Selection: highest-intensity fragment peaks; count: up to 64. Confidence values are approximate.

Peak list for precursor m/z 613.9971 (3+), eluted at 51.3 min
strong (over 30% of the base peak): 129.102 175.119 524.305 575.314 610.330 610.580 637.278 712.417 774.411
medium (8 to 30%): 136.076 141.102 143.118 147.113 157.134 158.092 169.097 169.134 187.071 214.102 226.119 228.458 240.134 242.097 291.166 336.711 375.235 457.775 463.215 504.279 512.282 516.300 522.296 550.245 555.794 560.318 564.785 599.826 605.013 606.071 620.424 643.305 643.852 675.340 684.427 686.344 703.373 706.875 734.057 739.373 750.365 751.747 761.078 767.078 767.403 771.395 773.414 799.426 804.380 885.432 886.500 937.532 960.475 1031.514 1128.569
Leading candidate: RVM(+15.99)IPVPAGVEDGQTVR
ID confidence: very strong
Next best: none close
Modified residues: oxidation on M3 | Molecular formula: C78H134N24O25S | Matched intensity: 25% | Backbone bonds with an ion: 10 of 16 | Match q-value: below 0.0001 | Order not fixed by the main ion series: R1-I4, P5-V6, G13-Q14, T15-V16
Fragment assignments: y1+ 175.119, y3+ 375.235, y5+ 560.318, y6+ 675.340, y7+ 804.380, y9+ 960.475, y10+ 1031.514, y11+ 1128.569, y11++ 564.785, b4+ 516.300, b6+ 712.417, b9+ 937.532, y1-NH3+ 158.092, y8-H2O+ 885.432, a6+ 684.427, internal PAG 226.119

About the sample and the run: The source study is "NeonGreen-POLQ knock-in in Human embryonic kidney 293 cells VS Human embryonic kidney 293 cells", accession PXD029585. Sample origin: Homo sapiens. The sample: strain: HEK-293T; material: nuclear extract; extract: mNeonGreen-Trap immunoprecipitation. Proteins were digested with trypsin. Setup: Orbitrap Exploris 480, HCD.